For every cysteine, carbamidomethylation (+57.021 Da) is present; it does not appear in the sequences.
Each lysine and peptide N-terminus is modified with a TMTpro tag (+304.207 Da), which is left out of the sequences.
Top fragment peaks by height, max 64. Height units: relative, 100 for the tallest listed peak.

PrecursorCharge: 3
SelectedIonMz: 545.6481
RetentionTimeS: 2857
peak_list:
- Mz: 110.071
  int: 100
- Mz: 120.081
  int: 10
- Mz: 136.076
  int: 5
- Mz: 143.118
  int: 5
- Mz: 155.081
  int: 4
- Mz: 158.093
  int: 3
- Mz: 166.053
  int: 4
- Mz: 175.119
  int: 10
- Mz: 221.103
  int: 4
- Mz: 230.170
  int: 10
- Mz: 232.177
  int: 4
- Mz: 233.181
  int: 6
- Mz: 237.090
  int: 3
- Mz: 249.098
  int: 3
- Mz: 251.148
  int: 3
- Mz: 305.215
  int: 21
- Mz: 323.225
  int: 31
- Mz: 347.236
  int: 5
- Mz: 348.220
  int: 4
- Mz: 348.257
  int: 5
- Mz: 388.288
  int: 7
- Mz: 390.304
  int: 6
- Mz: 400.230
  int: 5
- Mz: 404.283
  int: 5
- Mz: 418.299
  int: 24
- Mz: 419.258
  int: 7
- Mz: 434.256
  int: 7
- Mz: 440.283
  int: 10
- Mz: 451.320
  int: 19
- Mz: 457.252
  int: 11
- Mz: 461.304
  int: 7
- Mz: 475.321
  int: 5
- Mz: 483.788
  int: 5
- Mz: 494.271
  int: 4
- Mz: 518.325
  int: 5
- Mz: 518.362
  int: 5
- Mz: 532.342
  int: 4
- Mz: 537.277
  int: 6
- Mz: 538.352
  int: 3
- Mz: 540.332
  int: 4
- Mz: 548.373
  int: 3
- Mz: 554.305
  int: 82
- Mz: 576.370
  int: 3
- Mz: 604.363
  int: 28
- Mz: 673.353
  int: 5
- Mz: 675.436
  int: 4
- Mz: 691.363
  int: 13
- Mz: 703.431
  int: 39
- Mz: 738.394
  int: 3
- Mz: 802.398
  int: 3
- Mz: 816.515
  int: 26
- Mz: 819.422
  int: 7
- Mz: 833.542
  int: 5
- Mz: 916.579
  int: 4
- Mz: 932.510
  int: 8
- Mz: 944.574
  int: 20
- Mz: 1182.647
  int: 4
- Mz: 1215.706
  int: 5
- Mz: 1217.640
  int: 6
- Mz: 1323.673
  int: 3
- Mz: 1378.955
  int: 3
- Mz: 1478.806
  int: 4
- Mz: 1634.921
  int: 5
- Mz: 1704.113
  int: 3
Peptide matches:
- LGEVLQHPGPAGR	almost certain
Modifications: only the fixed ones
Mass error: -0.0 ppm
Share of listed intensity explained: 66%
Backbone bonds with an ion: 10 of 12
Protein match: RCG35099, isoform CRA_a (rCG_35099, A6HGF7)
Protein's organism: Rattus norvegicus
Residues the ladder does not order: P10-G12
Peak labels: immonium H (110.07); int(PG) (155.08); y(1)-NH3+ (158.09); y(1)+ (175.12); intact tag (305.22); a(1)+ (390.30); y(4)+ (400.23); b(1)+ (418.30); y(5)+ (457.25); b(2)+ (475.32); y(6)-NH3+ (537.28); y(6)+ (554.31); a(3)+ (576.37); b(3)+ (604.36); a(4)+ (675.44); y(7)+ (691.36); b(4)+ (703.43); y(8)-NH3+ (802.40); b(5)+ (816.52); y(8)+ (819.42); a(6)+ (916.58); y(9)+ (932.51); b(6)+ (944.57); y(12)+ (1217.64); precursor+ (1634.92)

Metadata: The sample analysed here came from Rattus norvegicus. Sample details: material: hippocampus; time: aged (70 weeks old at start); tmt mix: ethanol gavage and water gavage rats; fraction: 6. Proteolysis: trypsin. Spectrometer: Q Exactive HF.